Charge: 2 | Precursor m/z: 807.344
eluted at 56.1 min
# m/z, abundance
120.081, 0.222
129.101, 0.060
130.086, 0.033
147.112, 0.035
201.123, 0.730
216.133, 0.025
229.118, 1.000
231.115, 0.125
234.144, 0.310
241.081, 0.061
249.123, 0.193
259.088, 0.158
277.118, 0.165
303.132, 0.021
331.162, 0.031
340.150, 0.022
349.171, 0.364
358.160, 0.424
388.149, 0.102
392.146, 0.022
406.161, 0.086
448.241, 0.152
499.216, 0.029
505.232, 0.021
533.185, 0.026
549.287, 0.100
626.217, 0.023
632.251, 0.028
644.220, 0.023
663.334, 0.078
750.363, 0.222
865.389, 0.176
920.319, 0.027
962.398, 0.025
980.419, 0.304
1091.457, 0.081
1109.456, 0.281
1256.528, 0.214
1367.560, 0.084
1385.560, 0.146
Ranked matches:
* VEEFEDDSNTVDSK	0.99
Calculated mass: 1612.6740 Da
Share of listed intensity explained: 92%
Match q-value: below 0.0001
Neutral mass: 1612.673 Da
Residues whose order the peaks leave open: V1-E2
Assigned peaks:
mz,ion
229.12,b2
201.12,a2
358.16,b3
349.17,y3
234.14,y2
980.42,y9
1109.46,y10
750.36,y7
120.08,immonium F
1256.53,y11
249.12,internal-EF-CO
865.39,y8
277.12,internal-EF
448.24,y4
1385.56,y12
388.15,internal-EEF-H2O
549.29,y5
406.16,internal-EEF
1367.56,y12-H2O
1091.46,y10-H2O
663.33,y6
129.10,y1-H2O
147.11,y1
130.09,y1-NH3
331.16,y3-H2O
216.13,y2-H2O
962.40,y9-H2O
340.15,b3-H2O
392.15,internal-FED
505.23,b4
303.13,internal-SNT

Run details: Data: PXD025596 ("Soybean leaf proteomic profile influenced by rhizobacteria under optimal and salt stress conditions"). The material is from Glycine max. Recorded for this sample: material: leaf; setting: growth chamber, vermiculite; time: 28 days after planting. The peptides result from digestion with trypsin. For these measurements the instrument was Q Exactive HF.